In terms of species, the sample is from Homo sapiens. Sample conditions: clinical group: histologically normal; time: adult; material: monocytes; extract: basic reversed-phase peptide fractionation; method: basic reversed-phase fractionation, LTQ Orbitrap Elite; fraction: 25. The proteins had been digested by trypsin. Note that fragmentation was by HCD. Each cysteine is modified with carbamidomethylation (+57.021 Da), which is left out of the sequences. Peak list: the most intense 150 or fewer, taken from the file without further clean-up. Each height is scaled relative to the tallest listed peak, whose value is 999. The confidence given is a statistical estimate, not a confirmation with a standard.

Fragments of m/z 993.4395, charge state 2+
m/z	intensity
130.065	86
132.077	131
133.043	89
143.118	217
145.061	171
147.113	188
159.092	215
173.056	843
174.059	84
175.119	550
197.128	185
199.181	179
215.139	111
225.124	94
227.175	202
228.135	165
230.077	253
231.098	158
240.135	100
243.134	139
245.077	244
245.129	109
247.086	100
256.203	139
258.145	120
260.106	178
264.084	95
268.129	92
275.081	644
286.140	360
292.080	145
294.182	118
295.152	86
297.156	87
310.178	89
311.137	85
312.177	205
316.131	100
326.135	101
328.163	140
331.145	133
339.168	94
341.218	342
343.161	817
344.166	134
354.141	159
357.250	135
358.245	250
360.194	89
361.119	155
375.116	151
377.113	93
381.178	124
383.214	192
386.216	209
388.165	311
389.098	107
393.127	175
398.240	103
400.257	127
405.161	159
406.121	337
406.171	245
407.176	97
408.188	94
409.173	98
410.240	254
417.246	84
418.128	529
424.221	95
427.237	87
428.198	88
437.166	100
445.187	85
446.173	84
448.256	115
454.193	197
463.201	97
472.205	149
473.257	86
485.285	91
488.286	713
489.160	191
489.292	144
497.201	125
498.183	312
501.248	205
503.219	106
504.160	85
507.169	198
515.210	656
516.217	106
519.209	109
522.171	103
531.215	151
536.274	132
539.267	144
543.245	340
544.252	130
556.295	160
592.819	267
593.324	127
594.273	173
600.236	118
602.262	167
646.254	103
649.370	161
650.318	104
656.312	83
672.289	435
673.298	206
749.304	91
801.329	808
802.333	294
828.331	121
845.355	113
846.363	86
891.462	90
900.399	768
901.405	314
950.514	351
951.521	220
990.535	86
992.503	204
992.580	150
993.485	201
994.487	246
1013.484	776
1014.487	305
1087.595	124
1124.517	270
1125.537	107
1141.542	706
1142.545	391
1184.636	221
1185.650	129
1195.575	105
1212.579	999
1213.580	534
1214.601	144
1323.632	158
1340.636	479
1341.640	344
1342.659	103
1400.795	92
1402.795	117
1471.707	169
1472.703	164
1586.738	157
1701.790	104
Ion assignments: 175.119 = y1 | 312.177 = y2 | 383.214 = y3 | 543.245 = y4 | 672.289 = y5 | 801.329 = y6 | 900.399 = y7 | 1013.484 = y8 | 1141.542 = y9 | 1212.579 = y10 | 1340.636 = y11 | 173.056 = b1 | 286.140 = b2 | 515.210 = b4 | 646.254 = b5 | 295.152 = y2-NH3 | 1124.517 = y9-NH3 | 268.129 = b2-H2O | 497.201 = b4-H2O | 498.183 = b4-NH3 | 145.061 = a1 | 258.145 = a2 | 228.135 = internal LN | 230.077 = internal ND | 260.106 = internal MQ | 328.163 = internal QAQ | 331.145 = internal MQA | 341.218 = internal QLV | 343.161 = internal LND | 361.119 = internal NDM | 446.173 = internal DMQA | 133.043 = imm. C(cam) | 174.059 = b1 isotope | 344.166 = internal LND isotope | 516.217 = b4 isotope | 544.252 = y4 isotope | 673.298 = y5 isotope | 802.333 = y6 isotope | 901.405 = y7 isotope | 1014.487 = y8 isotope | 1142.545 = y9 isotope | 1213.580 = y10 isotope | 1341.640 = y11 isotope
Best hit: (carb)-ELNDMQAQLVEECAHR
Estimated probability: 99%
Mods: carbamylation on the N-terminus | Calculated monoisotopic mass: 1984.8731 Da | Precursor error: -4.4 ppm | Bond coverage: 14 of 15 | Taxon: Homo sapiens | Observed mass: 1984.864 Da | Order not fixed by the main ion series: N3-D4